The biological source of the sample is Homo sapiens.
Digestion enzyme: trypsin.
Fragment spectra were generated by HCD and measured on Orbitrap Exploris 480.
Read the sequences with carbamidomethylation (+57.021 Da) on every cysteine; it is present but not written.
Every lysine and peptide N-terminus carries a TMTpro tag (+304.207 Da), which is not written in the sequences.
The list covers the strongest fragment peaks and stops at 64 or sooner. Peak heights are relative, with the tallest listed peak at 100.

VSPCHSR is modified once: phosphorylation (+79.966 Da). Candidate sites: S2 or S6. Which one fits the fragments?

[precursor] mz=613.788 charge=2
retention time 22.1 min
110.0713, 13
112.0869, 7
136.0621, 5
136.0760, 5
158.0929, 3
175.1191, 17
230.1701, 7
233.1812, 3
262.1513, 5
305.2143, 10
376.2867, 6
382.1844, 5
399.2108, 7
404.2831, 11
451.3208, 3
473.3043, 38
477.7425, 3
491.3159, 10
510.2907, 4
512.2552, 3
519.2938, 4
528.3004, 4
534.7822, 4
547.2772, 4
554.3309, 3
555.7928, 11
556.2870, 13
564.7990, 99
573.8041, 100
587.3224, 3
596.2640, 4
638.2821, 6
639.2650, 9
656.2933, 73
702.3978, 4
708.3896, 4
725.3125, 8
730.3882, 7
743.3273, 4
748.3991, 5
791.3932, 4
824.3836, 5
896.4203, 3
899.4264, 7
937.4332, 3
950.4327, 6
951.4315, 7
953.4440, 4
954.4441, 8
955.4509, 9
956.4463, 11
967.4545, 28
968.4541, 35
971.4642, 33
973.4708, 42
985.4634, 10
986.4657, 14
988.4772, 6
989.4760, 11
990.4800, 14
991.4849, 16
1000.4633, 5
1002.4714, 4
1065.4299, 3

Modified at S2: VS(+79.97)PCHSR. S2 fits y2 at 262.1513, y3 at 399.2108 and y5 at 656.2933; the alternative, S6, fails to.

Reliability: 99%
Fragment annotation: immonium H at 110.07, immonium R-NH3 at 112.09, y1-NH3 at 158.09, y1 at 175.12, y2 at 262.15, cleaved tag at 305.21, a1 at 376.29, y3-NH3 at 382.18, y3 at 399.21, b1 at 404.28, b2-H3PO4 at 473.30, b6-H3PO4^2 at 477.74, precursor-H3PO4^2 at 564.80, y5-H2O at 638.28, y5-NH3 at 639.27, y5 at 656.29, y6-H3PO4 at 725.31, b4-H3PO4 at 730.39